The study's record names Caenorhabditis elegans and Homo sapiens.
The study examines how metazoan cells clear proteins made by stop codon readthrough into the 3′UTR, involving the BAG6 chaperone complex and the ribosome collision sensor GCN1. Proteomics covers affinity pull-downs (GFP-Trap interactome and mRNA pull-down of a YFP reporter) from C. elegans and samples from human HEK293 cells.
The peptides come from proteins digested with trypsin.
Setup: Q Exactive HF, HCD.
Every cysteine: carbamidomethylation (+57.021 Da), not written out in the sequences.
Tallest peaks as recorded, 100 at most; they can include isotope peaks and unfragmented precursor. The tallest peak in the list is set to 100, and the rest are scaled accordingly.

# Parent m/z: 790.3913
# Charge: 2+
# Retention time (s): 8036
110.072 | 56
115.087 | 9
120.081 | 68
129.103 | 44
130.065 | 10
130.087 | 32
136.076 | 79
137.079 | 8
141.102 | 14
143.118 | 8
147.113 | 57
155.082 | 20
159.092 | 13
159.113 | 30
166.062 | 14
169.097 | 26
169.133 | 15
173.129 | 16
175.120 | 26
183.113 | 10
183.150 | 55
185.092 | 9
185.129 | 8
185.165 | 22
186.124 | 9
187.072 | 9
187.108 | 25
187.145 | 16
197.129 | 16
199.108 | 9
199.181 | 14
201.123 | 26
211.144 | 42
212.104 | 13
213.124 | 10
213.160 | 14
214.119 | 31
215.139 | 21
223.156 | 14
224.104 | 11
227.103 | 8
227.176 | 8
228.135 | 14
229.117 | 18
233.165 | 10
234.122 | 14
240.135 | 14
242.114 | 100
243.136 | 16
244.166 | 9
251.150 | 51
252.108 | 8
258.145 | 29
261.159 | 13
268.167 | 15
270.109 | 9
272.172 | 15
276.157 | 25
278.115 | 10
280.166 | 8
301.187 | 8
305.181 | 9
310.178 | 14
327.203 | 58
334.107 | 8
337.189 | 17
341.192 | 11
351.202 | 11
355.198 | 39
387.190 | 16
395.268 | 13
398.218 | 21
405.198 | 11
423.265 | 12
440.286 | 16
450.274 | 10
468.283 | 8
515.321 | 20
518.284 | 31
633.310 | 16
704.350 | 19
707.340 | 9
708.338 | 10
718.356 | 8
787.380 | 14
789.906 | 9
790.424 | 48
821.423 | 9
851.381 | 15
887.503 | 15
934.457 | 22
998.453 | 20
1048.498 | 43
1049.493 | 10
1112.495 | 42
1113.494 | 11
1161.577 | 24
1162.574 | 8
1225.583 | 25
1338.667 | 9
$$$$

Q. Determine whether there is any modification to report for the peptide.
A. Yes, the peptide is modified: oxidation on M8.

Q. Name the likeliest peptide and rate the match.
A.
1. SGPLLNFM(+15.99)ADLEEK, 99%

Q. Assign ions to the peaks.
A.
* 120.081 = imm(F)
* 129.103 = y(1)-H2O
* 130.087 = y(1)-NH3
* 147.113 = y(1)
* 214.119 = a(3)
* 224.104 = b(3)-H2O
* 242.114 = b(3)
* 258.145 = y(2)-H2O
* 268.167 = int(GPL)
* 276.157 = y(2)
* 327.203 = a(4)
* 334.107 = int(M(+15.99)AD)
* 337.189 = b(4)-H2O
* 355.198 = b(4)
* 387.190 = y(3)-H2O
* 405.198 = y(3)
* 440.286 = a(5)
* 450.274 = b(5)-H2O
* 468.283 = b(5)
* 518.284 = y(4)
* 633.310 = y(5)
* 704.350 = y(6)
* 718.356 = y(12)++
* 787.380 = y(7)-CH4SO
* 851.381 = y(7)
* 934.457 = y(8)-CH4SO
* 998.453 = y(8)
* 1048.498 = y(9)-CH4SO
* 1049.493 = y(9)-CH4SO iso1
* 1112.495 = y(9)
* 1113.494 = y(9) iso1
* 1161.577 = y(10)-CH4SO
* 1162.574 = y(10)-CH4SO iso1
* 1225.583 = y(10)
* 1338.667 = y(11)

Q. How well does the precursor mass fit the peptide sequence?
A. Calculated m/z 790.3873 implies an error of +5.1 ppm.

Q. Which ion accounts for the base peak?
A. The ion at m/z 242.114 is b(3), corresponding to the first 3 residues (SGP), charge 1+.

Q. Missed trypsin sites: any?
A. Missed cleavages: none.

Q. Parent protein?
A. BTB domain-containing protein (CELE_T05E12.3, Q9XUR6, Caenorhabditis elegans), residues 228 to 241.